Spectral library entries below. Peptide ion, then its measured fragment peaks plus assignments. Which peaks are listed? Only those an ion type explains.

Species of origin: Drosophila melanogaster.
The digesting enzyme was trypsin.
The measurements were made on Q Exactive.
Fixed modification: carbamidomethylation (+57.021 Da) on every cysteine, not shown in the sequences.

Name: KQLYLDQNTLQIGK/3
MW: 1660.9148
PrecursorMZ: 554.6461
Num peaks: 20
101.071 37 immonium Q
120.081 78 b(2)-H2O^2
129.102 100 y(1)-H2O
130.086 46 y(1)-NH3
136.076 48 immonium Y
147.113 85 y(1)
204.134 75 y(2)
240.134 12 b(2)-NH3
317.218 35 y(3)
370.244 34 b(3)
381.215 42 b(6)^2
427.265 15 y(4)-H2O
428.252 39 y(4)-NH3
445.277 35 y(4)
533.309 63 b(4)
558.362 62 y(5)
646.390 29 b(5)
659.404 55 y(6)
761.416 49 b(6)
773.455 47 y(7)
Estimated confidence: confident

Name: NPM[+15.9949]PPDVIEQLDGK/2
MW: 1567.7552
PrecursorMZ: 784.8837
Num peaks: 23
130.086 1 y(1)-NH3
147.112 2 y(1)
204.134 6 y(2)
212.102 11 b(2)
217.099 2 internal-PM[+15.9949]-CO
243.133 1 internal-IE
245.096 8 internal-PM[+15.9949]
295.140 8 b(3)-CH4SO
319.163 1 y(3)
342.111 5 b(3)-NH3
359.137 9 b(3)
432.246 2 y(4)
522.292 2 internal-PPDVI
557.286 1 y(10)^2
560.303 2 y(5)
668.269 2 b(6)
689.343 3 y(6)
727.862 5 y(13)^2
901.494 2 y(8)
1016.514 2 y(9)
1113.570 12 y(10)
1192.614 3 y(11)-H2O
1210.625 100 y(11)
Estimated confidence: confident

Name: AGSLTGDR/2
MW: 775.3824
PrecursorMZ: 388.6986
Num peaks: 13
101.071 10 a(2)
112.087 4 immonium R-NH3
129.066 18 b(2)
158.093 5 y(1)-NH3
175.120 44 y(1)
198.088 12 b(3)-H2O
216.098 17 b(3)
315.663 23 y(6)-H2O^2
347.167 32 y(3)
448.216 100 y(4)
561.295 27 y(5)
648.333 14 y(6)
705.353 9 y(7)
Estimated confidence: confident

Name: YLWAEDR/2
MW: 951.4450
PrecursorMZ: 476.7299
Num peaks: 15
102.056 2 immonium E
112.087 2 immonium R-NH3
136.076 100 immonium Y
158.093 3 y(1)-NH3
159.092 24 immonium W
175.119 25 y(1)
249.160 62 a(2)
273.119 2 y(2)-NH3
277.154 8 b(2)
290.145 13 y(2)
419.188 7 y(3)
490.225 30 y(4)
659.278 6 y(5)-NH3
676.305 93 y(5)
789.393 10 y(6)
Estimated confidence: confident

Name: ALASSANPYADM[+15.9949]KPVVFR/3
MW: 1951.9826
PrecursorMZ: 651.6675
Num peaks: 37
120.081 3 immonium F
131.082 2 internal-AS-CO
136.076 3 immonium Y
157.133 66 a(2)
159.076 4 internal-AS
175.119 6 y(1)
185.129 43 b(2)
197.127 2 internal-PV
228.098 8 internal-ASS-H2O
233.129 5 internal-PY-CO
246.109 1 internal-ASS
256.165 6 b(3)
261.123 4 internal-PY
322.188 4 y(2)
332.160 2 internal-PYA
343.197 1 b(4)
360.151 2 internal-SSAN
421.259 2 y(3)
446.759 2 y(7)^2
447.187 4 internal-PYAD
539.791 1 y(9)^2
617.376 24 y(5)
621.325 2 y(10)^2
726.863 9 y(12)^2
745.473 2 y(6)
762.380 10 y(13)^2
807.399 3 b(16)-H2O^2
849.422 17 y(15)^2
875.934 3 y(16)-H2O^2
884.937 22 y(16)^2
892.499 9 y(7)
943.531 5 y(8)-CH4SO
1007.536 3 y(8)
1078.578 13 y(9)
1338.671 100 y(11)
1388.725 9 y(12)-CH4SO
1610.796 13 y(14)
Estimated confidence: confident